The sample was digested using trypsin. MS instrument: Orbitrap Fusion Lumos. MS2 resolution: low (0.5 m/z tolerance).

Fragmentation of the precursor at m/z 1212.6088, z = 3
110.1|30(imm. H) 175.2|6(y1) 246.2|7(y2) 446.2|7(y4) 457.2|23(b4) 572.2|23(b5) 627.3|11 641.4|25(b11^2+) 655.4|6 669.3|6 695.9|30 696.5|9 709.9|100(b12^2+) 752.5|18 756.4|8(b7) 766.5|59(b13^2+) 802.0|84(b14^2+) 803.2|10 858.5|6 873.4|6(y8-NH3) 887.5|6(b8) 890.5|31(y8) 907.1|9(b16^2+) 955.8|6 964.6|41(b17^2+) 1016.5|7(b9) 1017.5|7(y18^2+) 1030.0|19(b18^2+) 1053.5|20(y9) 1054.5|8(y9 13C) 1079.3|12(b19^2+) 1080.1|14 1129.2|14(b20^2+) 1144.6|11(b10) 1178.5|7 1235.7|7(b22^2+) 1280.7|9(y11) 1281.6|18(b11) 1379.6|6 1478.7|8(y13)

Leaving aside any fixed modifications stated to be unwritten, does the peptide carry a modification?
No modifications to list.

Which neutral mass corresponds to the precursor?
3634.805 Da = 3 × (m/z − 1.00728).

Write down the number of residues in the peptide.
Residues: 32.

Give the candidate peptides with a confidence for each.
RGQDDAIMEQHHIAPIDMVVVNLYPFAETVAR, probability 99%

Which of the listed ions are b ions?
b4, b5, b7, b8, b9, b10, b11, b12, b13, b14, b16, b17, b18, b19, b20 and b22.

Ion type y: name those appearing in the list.
y1, y2, y4, y8, y9, y11, y13 and y18.

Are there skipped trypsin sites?
Missed cleavages: 1; C-terminal to R1.